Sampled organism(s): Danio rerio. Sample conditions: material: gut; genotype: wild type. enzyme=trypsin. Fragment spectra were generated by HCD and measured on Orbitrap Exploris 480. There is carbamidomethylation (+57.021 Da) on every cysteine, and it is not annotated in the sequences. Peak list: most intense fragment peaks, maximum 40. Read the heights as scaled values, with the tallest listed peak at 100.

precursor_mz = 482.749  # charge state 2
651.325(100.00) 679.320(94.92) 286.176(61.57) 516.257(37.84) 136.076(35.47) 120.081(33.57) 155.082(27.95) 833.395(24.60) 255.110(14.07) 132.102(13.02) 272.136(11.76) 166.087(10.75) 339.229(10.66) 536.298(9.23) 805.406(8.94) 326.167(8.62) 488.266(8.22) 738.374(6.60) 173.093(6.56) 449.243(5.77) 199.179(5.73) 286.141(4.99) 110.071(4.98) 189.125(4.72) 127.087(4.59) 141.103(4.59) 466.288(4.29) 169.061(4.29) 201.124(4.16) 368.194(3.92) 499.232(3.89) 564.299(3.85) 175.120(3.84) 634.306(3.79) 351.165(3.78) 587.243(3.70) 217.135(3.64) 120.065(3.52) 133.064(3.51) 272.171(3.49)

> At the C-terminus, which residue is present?
L/I (leucine or isoleucine).

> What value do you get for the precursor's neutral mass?
Mass (neutral) 963.483 Da, computed as (m/z − 1.00728) × 2.

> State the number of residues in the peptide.
8 residues long.

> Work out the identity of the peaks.
120.081	immonium F
127.087	internal PG-CO
132.102	y1
136.076	immonium Y
155.082	internal PG
189.125	y2
255.110	b2-NH3
272.136	b2
286.176	y3
449.243	y4
488.266	a4
499.232	b4-NH3
516.257	b4
651.325	a5
679.320	b5
833.395	b7

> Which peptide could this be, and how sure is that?
- DRPFYPGL [0.99]